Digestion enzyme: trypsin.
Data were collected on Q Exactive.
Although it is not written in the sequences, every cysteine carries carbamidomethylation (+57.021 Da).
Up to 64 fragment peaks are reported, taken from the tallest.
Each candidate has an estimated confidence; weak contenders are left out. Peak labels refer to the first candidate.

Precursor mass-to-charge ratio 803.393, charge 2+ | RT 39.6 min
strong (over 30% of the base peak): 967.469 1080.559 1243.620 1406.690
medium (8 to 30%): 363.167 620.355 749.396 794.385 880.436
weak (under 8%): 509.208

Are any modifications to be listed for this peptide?
No, nothing to report.

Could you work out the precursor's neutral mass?
Applying (m/z − 1.00728) × 2 yields 1604.771 Da.

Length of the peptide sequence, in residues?
13 residues.

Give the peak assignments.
{"620.355": "y(5)", "749.396": "y(6)", "880.436": "y(7)", "967.469": "y(8)", "1080.559": "y(9)", "1243.620": "y(10)", "1406.690": "y(11)", "363.167": "b(3)", "509.208": "b(4)-17", "794.385": "prec-18(2+)"}

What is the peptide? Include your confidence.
{"QAYYLSMEFLQGR": "99%"}

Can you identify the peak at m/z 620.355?
The ion y(5) gives the peak at m/z 620.355; it corresponds to the last 5 residues (FLQGR), charge 1+.